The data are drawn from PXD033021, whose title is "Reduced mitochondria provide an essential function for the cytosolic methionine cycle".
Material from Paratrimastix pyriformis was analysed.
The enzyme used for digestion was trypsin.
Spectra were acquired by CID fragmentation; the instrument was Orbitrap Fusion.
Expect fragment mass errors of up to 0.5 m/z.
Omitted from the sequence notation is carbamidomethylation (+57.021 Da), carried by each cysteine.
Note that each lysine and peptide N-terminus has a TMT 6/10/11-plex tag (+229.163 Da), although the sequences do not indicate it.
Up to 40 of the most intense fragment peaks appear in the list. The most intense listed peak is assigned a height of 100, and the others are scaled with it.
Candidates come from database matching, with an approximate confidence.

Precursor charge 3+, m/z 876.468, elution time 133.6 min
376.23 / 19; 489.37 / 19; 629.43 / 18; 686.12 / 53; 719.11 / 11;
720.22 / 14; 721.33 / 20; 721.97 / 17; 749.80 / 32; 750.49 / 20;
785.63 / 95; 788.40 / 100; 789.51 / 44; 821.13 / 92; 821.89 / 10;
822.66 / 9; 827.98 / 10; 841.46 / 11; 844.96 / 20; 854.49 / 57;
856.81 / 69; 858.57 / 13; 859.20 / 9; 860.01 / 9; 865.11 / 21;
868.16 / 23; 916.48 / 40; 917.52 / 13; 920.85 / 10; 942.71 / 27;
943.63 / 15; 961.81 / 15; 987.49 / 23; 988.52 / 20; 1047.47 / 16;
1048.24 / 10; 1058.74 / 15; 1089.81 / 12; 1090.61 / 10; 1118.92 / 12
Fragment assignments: 788.40 = y8; 916.48 = y9; 987.49 = y10; 629.43 = y14++; 686.12 = y15++; 1047.47 = b7; 749.80 = b12++; 785.63 = b13++; 821.13 = b14++; 856.81 = b15++; 789.51 = y8 13C; 917.52 = y9 13C
Best candidate: LEPSDEFPLIAGAAAQPATATTAR (90%)
Mods: only the fixed ones | Formula: C113[13C]4H188N29[15N]O38 | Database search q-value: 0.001 | Protein: Uncharacterized protein (PAPYR_2081, A0ABQ8UQR4) | Position in protein: 368-391 | Species: Paratrimastix pyriformis | Measured neutral mass: 2626.382 Da